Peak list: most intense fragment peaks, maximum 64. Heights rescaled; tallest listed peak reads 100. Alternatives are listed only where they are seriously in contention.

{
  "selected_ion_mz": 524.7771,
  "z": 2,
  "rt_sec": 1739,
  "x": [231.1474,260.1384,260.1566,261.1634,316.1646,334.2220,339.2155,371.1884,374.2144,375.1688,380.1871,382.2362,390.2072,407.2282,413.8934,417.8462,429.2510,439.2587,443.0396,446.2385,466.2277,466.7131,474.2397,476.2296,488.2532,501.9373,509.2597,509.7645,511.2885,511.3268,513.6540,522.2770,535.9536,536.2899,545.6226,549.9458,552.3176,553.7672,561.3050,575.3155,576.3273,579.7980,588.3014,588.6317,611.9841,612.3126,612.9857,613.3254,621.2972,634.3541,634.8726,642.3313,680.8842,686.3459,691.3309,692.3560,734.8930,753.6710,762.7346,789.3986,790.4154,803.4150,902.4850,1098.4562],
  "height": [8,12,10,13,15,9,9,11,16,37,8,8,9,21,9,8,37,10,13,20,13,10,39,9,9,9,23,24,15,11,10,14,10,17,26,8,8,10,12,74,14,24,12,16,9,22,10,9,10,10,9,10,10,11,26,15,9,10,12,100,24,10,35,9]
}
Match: M[+15.9949]VQVPAFLQ
Estimated confidence: likely
Identified fragments: 260.1566 y2; 316.1646 internal PAF; 375.1688 b3; 390.2072 y3-NH3; 407.2282 y3; 429.2510 internal PAFL; 474.2397 b4; 575.3155 y5; 642.3313 b6; 789.3986 b7; 902.4850 b8

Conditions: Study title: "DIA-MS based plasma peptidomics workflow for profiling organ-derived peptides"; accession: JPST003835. The sample was sourced from Mus musculus. Recorded for this sample: material: pancreas; extract: endogenous peptide extract. Enzyme: none (no digestion step). Acquired on timsTOF HT.